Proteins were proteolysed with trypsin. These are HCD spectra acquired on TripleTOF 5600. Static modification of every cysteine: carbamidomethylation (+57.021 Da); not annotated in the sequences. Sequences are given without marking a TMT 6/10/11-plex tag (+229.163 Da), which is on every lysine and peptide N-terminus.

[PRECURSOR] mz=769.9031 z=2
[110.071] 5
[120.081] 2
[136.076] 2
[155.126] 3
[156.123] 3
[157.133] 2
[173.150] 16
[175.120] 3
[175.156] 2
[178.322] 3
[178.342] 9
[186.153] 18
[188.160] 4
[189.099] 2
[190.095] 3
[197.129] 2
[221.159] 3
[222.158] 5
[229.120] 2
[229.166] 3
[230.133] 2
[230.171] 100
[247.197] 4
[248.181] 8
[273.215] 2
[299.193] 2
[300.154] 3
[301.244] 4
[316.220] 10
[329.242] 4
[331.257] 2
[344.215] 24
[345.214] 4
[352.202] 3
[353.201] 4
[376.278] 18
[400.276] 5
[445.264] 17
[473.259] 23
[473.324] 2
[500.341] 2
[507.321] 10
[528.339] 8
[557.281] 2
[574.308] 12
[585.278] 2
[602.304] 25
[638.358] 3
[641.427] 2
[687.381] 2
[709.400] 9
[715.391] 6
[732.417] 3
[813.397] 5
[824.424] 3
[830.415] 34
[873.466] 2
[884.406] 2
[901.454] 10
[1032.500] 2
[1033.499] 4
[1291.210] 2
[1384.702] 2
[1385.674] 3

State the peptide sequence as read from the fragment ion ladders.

Precursor m/z 769.9031 at 2+ works out to 1537.792 Da neutral mass.

y series, C-terminal residue first, counted from water plus a proton (19.018):
y1 376.278: +357.260 = K(+229.16)
y2 507.321: +131.043 = M
y3 638.358: +131.037 = M
y4 709.400: +71.042 = A
y5 824.424: +115.024 = D
Remaining mass between the last y ion and MH+: 714.37 = a stretch that the mass alone does not identify

b fragments, read from the N-terminus, starting with one proton (1.007):
b1 344.215: +343.208 = N with the terminal +229.16
b2 473.259: +129.044 = E
b3 602.304: +129.045 = E
b4 715.391: +113.087 = L/I
b5 830.415: +115.024 = D
b6 901.454: +71.039 = A
b7 1032.500: +131.046 = M
End of the b ladder to MH+ - H2O: 488.29 = a gap, perhaps K(+229.16) + M

The matching sequence is NEELDAMMK, which has a calculated mass of 1537.789 Da. Telling L from I takes more than these masses.

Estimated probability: 0.99
What each peak is: [(230.171, "cleaved tag"), (830.415, "b5"), (602.304, "b3"), (344.215, "b1"), (473.259, "b2"), (376.278, "y1"), (445.264, "a2"), (574.308, "a3"), (901.454, "b6"), (507.321, "y2"), (316.220, "a1"), (709.400, "y4"), (715.391, "b4"), (813.397, "b5-NH3"), (638.358, "y3"), (824.424, "y5"), (229.120, "int LD"), (585.278, "b3-NH3"), (1032.500, "b7")]